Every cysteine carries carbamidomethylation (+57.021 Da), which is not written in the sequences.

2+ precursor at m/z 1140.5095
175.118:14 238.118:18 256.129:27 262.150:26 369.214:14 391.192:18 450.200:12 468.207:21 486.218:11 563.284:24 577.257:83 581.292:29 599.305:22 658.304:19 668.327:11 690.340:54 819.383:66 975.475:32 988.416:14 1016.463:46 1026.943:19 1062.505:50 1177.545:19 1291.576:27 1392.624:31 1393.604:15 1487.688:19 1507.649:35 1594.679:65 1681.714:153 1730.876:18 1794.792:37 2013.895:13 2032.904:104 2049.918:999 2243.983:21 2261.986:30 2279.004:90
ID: ETPGTLSSDTNDSGVELGEESR
Confidence in the match: very strong
Other contenders: none
Formula: C90H146N26O43 | Theoretical neutral mass: 2279.0037 Da | Precursor error: +0.3 ppm | Bond coverage: 15 of 21 | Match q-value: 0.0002 | Protein match: Transforming acidic coiled-coil-containing protein 1 (TACC1, O75410)
What each peak is: {"y1": 175.118, "internal TPG-18": 238.118, "internal TPG": 256.129, "y2": 262.150, "internal PGTL": 369.214, "y3": 391.192, "b5-18": 468.207, "b5": 486.218, "y5": 577.257, "b6-18": 581.292, "b6": 599.305, "b7-18": 668.327, "y6": 690.340, "y7": 819.383, "y9": 975.475, "y20-18^2": 1016.463, "y10": 1062.505, "y12": 1291.576, "y13": 1392.624, "y14": 1507.649, "y15": 1594.679, "y16": 1681.714, "y17": 1794.792, "y20-17": 2032.904, "y20": 2049.918}

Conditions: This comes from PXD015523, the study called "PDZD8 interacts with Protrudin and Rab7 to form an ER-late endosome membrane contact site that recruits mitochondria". The sample analysed here came from Homo sapiens. Recorded for this sample: strain: HCT116; material: cells; treatment: DSP crosslinking; extract: immunoprecipitation, on-bead tryptic digest. The peptides come from proteins digested with trypsin. Instrument for these spectra: Q Exactive Plus. Fragment peaks have been charge-reduced to 1+ wherever their charge could be determined.